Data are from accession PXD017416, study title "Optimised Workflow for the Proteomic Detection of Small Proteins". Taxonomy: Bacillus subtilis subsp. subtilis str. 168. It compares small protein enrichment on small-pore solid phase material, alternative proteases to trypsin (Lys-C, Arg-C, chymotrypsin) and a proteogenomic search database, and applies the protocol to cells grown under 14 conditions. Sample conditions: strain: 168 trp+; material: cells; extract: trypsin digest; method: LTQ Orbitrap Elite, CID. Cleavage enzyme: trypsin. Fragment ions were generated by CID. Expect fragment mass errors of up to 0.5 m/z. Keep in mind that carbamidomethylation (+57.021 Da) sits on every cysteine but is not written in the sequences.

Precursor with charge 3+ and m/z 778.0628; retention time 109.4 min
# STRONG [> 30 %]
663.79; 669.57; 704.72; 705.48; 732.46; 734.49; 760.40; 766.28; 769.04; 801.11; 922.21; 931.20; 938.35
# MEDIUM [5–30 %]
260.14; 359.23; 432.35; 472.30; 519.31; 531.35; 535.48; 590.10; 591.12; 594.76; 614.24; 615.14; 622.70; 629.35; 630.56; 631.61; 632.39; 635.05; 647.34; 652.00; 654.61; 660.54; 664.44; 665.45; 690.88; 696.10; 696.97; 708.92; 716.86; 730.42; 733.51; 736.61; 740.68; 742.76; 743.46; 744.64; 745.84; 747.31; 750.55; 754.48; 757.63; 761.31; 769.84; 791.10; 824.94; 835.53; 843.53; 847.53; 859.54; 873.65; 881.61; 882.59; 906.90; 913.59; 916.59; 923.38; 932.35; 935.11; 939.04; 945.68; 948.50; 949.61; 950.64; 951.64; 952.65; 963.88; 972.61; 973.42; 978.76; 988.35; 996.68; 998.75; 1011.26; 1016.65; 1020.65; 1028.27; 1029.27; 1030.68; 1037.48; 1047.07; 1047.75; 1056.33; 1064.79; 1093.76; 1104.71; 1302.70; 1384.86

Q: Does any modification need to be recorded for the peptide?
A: No, there is none to report.

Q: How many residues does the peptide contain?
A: Its length is 21 residues.

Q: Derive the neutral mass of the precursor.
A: The m/z less the proton mass (1.00728), all multiplied by 3, is 2331.167 Da.

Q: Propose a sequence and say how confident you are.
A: CVVLPYPSNPTGVTLSEEELK - 0.99

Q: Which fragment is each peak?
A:
647.34,y5
734.49,y6
847.53,y7
948.50,y8
1047.75,y9
1104.71,y10
1302.70,y12
652.00,y12++
708.92,y13++
801.11,y15++
931.20,y17++
260.14,b2
359.23,b3
472.30,b4
732.46,b6
916.59,b8
843.53,b16++
972.61,b18++
1093.76,b20++
629.35,y5-H2O
922.21,y17-H2O++
743.46,b14++ or y14-H2O++
733.51,b6 iso1
949.61,y8 iso1

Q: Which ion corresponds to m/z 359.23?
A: You are looking at b3 at m/z 359.23, which corresponds to the first 3 residues (CVV), charge 1+.